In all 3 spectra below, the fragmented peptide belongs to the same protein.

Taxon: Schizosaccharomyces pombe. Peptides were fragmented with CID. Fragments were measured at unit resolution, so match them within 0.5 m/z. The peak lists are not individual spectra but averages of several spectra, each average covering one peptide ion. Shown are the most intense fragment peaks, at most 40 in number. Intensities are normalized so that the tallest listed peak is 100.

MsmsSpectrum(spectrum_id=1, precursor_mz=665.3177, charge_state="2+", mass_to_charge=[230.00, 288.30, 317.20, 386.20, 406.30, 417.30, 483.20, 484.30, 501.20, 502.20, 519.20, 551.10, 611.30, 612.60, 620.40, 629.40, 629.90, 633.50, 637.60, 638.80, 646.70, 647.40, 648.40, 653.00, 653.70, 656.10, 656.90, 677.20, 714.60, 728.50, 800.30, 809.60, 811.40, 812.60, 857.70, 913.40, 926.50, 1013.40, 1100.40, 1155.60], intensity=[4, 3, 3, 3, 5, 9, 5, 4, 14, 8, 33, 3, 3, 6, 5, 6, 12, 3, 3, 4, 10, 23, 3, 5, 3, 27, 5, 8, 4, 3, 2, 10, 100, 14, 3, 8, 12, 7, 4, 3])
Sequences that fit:
1. DNSSDPPSIEIR: 99%
Labelled peaks: 288.30 = y2; 417.30 = y3; 714.60 = y6; 811.40 = y7; 406.30 = y7^2; 926.50 = y8; 1013.40 = y9; 230.00 = b2; 317.20 = b3; 519.20 = b5; 800.30 = b8; 913.40 = b9; 1155.60 = b11; 386.20 = b4-H2O; 501.20 = b5-H2O; 656.10 = precursor-H2O^2; 812.60 = y7 isotope

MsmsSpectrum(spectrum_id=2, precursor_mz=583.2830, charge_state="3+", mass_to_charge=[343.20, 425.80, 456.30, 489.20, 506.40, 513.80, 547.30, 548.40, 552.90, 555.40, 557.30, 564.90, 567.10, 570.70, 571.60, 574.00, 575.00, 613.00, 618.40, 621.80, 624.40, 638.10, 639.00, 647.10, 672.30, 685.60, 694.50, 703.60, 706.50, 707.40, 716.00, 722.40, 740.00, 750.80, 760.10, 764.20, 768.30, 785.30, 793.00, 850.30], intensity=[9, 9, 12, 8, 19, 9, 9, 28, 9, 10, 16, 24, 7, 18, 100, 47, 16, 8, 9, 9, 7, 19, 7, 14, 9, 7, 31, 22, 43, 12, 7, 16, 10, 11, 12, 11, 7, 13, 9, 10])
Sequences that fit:
1. DNLIDDVLQSETSGNK: 99%
Labelled peaks: 506.40 = y5; 722.40 = y7; 850.30 = y8; 425.80 = y8^2; 647.10 = y12^2; 703.60 = y13^2; 760.10 = y14^2; 343.20 = b3; 456.30 = b4; 571.60 = b5; 785.30 = b7; 513.80 = b9^2; 557.30 = b10^2; 621.80 = b11^2; 672.30 = b12^2; 716.00 = b13^2; 489.20 = y5-NH3; 694.50 = y13-H2O^2; 768.30 = b7-NH3; 613.00 = b11-H2O^2

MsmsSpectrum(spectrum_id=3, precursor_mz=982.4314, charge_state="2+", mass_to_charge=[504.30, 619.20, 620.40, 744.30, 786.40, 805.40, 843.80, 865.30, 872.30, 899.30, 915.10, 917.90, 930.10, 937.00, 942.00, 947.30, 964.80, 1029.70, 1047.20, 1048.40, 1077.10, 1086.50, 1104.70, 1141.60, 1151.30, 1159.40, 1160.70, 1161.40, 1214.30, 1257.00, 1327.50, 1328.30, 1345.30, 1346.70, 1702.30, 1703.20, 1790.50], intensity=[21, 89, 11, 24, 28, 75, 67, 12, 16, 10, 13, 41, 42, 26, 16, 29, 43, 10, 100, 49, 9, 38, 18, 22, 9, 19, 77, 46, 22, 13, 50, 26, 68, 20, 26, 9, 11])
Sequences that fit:
1. EDDEEWIELWDLESR: 99%
Labelled peaks: 504.30 = y4; 619.20 = y5; 805.40 = y6; 1047.20 = y8; 1160.70 = y9; 1346.70 = y10; 917.90 = y14^2; 1159.40 = b9; 1345.30 = b10; 786.40 = b6-H2O; 899.30 = b7-H2O; 1327.50 = b10-H2O; 1328.30 = b10-H2O isotope

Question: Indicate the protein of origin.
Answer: Nucleoporin nup107 (nup107, Q10331).

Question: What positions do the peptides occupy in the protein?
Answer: EDDEEWIELWDLESR (116-130), DNSSDPPSIEIR (184-195), DNLIDDVLQSETSGNK (291-306).

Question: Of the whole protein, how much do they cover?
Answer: 43/813 residues (5%).